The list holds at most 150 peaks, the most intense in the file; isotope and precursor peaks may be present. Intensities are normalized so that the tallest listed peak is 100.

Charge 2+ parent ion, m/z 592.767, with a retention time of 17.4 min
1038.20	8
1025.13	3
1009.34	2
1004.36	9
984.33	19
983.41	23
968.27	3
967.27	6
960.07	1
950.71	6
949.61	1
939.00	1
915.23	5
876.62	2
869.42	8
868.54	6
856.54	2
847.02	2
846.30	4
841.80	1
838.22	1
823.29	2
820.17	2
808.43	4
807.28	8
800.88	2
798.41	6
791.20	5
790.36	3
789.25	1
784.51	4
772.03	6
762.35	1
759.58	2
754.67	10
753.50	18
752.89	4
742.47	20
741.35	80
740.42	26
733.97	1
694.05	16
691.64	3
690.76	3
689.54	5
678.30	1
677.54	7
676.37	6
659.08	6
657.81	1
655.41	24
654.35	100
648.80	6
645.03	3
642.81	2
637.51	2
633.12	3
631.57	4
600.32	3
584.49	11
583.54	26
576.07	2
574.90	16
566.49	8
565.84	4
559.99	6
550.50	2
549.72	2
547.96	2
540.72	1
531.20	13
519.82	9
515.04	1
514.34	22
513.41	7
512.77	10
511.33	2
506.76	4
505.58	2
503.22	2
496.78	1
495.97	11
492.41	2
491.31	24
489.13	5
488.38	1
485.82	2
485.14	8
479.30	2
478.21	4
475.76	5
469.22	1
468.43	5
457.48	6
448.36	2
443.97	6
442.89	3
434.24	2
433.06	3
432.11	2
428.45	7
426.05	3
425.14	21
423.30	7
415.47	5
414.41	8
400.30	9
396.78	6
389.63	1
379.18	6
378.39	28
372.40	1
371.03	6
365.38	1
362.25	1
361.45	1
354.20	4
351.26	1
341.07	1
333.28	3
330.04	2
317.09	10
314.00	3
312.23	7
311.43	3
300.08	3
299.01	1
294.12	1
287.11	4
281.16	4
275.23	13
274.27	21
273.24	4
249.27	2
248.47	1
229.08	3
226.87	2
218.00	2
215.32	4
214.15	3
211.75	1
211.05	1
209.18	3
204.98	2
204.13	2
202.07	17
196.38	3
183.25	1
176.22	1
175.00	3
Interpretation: SNDDVYIC[Carbamidomethyl]AK (prob. 0.99)
Molecular formula: C49H77N13O19S
Bonds covered: 6 of 9
Taxon: Acetobacterium wieringae
Measured neutral mass: 1183.519 Da
Stretches of unproven order: S1-N2, C8-K10
Labelled peaks: y5 at 654.35 | y5 isotope at 655.41 | y4 at 491.31 | y8 at 983.41 | y6 at 753.50 | b2 at 202.07 | b5 at 531.20 | b3 at 317.09 | y6 isotope at 754.67 | b7 at 807.28 | b7 isotope at 808.43 | b7-NH3 at 790.36 | b3-NH3 at 300.08 | b4 at 432.11 | y4 isotope at 492.41

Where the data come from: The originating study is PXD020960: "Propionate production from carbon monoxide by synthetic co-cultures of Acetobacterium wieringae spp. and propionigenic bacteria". Organisms in this study: Acetobacterium wieringae and Anaerotignum neopropionicum DSM 3847. Cell pellets lysed in SDS buffer with sonication; 60 µg protein run shortly on SDS-PAGE, lane cut into four slices, reduced, alkylated, in-gel trypsin digested, C18 cleanup; nanoLC C18 reversed phase, LTQ-Orbitrap XL positive mode, data-dependent CID MS/MS, label-free quantitation. Digestion enzyme: trypsin. Acquired with CID fragmentation. The fragment scans are low resolution (about ±0.5 m/z).